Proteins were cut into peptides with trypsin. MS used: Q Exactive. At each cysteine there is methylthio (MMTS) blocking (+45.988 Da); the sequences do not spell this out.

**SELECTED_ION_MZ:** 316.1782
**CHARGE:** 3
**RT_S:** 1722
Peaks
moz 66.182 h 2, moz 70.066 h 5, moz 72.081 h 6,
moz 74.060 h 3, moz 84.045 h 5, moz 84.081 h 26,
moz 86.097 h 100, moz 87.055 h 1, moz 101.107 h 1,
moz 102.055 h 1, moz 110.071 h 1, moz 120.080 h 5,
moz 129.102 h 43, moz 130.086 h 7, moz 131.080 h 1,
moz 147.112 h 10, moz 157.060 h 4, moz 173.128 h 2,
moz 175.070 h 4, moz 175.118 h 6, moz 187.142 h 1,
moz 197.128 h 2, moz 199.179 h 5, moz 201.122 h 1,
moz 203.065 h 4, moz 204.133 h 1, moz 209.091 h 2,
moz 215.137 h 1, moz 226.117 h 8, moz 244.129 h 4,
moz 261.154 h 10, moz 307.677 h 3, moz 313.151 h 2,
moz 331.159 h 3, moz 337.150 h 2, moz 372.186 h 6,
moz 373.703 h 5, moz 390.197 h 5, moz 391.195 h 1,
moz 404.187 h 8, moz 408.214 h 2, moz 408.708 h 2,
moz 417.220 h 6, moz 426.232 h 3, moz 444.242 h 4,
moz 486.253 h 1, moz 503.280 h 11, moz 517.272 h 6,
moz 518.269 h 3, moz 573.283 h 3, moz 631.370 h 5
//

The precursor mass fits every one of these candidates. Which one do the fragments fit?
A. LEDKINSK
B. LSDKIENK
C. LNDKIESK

Result: B, LSDKIENK.

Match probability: 99%
Identified fragments:
- 74.060: y1++
- 84.045: imm E-H2O
- 84.081: imm K-NH3
- 86.097: imm L/I
- 87.055: imm N
- 101.107: imm K
- 102.055: imm E
- 129.102: y1-H2O
- 130.086: y1-NH3
- 131.080: y2++
- 147.112: y1
- 173.128: a2
- 175.070: SD-CO internal
- 201.122: b2
- 203.065: SD internal
- 244.129: y2-NH3
- 261.154: y2
- 307.677: y5-NH3++
- 313.151: SDK-H2O internal
- 331.159: SDK internal
- 372.186: y3-H2O
- 373.703: y6++
- 390.197: y3
- 408.214: y7-H2O++
- 408.708: y7-NH3++
- 417.220: y7++
- 426.232: b4-H2O
- 444.242: b4
- 486.253: y4-NH3
- 503.280: y4
- 631.370: y5